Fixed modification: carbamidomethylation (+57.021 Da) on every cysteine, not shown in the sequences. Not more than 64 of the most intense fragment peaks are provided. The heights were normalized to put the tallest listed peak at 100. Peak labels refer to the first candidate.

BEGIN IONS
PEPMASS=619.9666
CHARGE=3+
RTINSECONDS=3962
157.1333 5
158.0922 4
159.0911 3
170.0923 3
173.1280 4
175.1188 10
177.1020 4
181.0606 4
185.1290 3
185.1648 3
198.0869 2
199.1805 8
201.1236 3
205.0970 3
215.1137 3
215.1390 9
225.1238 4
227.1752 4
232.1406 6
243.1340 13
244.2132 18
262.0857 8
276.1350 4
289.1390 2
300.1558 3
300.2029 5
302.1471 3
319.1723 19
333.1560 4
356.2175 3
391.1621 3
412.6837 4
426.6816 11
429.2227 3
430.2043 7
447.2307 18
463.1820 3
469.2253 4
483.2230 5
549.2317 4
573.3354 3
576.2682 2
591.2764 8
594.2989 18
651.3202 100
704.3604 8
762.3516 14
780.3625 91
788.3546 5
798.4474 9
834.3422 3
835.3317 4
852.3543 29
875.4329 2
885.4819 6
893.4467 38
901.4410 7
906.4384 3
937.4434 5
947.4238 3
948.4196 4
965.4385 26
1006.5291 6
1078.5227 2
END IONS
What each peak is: 157.1333 (AL-CO internal), 158.0922 (y1-NH3+), 175.1188 (y1+), 177.1020 (GF-CO internal), 185.1290 (AL internal), 198.0869 (b2-CH4SO+), 199.1805 (LL-CO internal), 205.0970 (GF internal), 215.1137 (y2-NH3+), 215.1390 (LE-CO internal), 225.1238 (LE-H2O internal), 227.1752 (LL internal), 232.1406 (y2+), 243.1340 (LE internal), 262.0857 (b2+), 276.1350 (M[+15.9949]K internal), 289.1390 (y5-NH3++), 300.1558 (LEG internal), 302.1471 (y3-NH3+), 319.1723 (y3+), 333.1560 (GFQ internal), 356.2175 (LLE internal), 391.1621 (b6++), 426.6816 (b7++), 429.2227 (y4-H2O+), 430.2043 (y4-NH3+), 447.2307 (y4+), 463.1820 (FDEA internal), 483.2230 (b8++), 594.2989 (y5+), 651.3202 (y6+), 762.3516 (y7-H2O+), 780.3625 (y7+), 788.3546 (b7-CH4SO+), 834.3422 (b7-H2O+), 835.3317 (b7-NH3+), 852.3543 (b7+), 875.4329 (y8-H2O+), 893.4467 (y8+), 901.4410 (b8-CH4SO+), 937.4434 (a8+), 947.4238 (b8-H2O+), 948.4196 (b8-NH3+), 965.4385 (b8+), 1006.5291 (y9+), 1078.5227 (b9+)
Matches:
1. NM[+15.9949]KFDEALLEGFQSGR, probability 99%
Chemical formula: C80H124N22O27S
Calculated mass: 1856.8727 Da
Precursor error: +2.8 ppm
Matched intensity: 85%
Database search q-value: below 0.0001
Neutral mass: 1856.878 Da
Order not shown by the fragments: N1-M2, K3-E6

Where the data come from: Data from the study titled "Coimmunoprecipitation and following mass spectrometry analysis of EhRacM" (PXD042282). The biological source of the sample is Entamoeba histolytica HM-1:IMSS. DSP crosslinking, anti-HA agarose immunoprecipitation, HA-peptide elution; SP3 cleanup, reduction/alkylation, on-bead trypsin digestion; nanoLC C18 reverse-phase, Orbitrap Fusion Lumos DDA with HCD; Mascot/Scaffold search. The sample: strain: HM-1:IMSS; material: trophozoites; genotype: empty vector (pEhEx-HA mock); treatment: DSP crosslinking; medium: BIS medium; extract: anti-HA co-immunoprecipitation eluate. The protease used was trypsin. Instrument | Orbitrap Fusion Lumos.